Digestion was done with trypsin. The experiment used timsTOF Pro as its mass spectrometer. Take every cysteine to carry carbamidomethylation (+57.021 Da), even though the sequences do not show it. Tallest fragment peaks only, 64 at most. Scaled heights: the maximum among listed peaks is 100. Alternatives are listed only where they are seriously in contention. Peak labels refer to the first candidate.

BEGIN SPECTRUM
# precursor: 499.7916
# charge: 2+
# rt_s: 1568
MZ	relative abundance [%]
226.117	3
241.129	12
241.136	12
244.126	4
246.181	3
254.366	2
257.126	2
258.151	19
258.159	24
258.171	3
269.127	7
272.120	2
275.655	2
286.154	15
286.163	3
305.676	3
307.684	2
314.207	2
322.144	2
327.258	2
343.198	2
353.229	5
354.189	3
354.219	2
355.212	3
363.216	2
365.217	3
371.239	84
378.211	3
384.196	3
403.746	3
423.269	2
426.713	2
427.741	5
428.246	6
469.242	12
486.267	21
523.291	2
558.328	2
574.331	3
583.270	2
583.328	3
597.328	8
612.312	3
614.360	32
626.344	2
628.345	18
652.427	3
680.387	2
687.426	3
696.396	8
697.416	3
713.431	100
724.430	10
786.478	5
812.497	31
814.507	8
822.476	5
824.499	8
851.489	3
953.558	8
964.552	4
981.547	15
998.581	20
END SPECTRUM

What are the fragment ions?
371.239 y(3), 486.267 y(4), 614.360 y(5), 307.684 y(5)^2+, 713.431 y(6), 812.497 y(7), 286.154 b(2), 628.345 b(5), 353.229 y(3)-18, 469.242 y(4)-17, 597.328 y(5)-17, 696.396 y(6)-17, 258.159 a(2), 998.581 p, 343.198 VKD internal

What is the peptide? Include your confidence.
WVVKDPVR (high)

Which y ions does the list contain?
y3, y4, y5, y6 and y7.

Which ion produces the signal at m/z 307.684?
m/z 307.684 represents y(5)^2+, namely the last 5 residues (KDPVR), charge 2+.

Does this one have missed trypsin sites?
1 in total, after K4.

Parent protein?
Transporter, major facilitator superfamily (CCNA_00339, A0A0H3C6K2), residues 199 to 206.